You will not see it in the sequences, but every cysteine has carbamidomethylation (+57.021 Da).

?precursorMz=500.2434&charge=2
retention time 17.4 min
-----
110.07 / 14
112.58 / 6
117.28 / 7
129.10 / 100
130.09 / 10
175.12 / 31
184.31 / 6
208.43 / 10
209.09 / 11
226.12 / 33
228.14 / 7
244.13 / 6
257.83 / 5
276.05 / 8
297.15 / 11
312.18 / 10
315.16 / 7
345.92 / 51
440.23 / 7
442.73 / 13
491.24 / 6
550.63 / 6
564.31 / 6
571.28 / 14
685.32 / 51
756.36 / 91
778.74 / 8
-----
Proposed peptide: DKANMQHR (prob. 99%)
Modified residues: none
Chemical formula: C39H66N16O13S
Matched intensity: 55%
Backbone bonds with an ion: 7 of 7
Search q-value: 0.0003
Precursor neutral mass: 998.472 Da
Stretches of unproven order: none
Explained peaks: 110.07 = imm(H), 175.12 = y1, 226.12 = b2-H2O, 244.13 = b2, 297.15 = b3-H2O, 312.18 = y2, 315.16 = b3, 440.23 = y3, 442.73 = y7++, 491.24 = precursor-H2O++, 571.28 = y4, 685.32 = y5, 756.36 = y6

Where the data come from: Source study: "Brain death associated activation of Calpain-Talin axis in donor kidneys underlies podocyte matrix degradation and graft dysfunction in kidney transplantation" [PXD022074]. Sample organism: Homo sapiens. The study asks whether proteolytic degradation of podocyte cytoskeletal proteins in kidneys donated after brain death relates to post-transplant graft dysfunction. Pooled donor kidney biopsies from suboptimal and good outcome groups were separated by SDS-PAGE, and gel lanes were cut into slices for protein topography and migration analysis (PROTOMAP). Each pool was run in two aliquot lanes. Recorded for this sample: run type: fraction series; material: kidney cortex biopsy, pooled; fraction: gel slice 20. Protein cleavage by trypsin. Acquired on Q Exactive HF.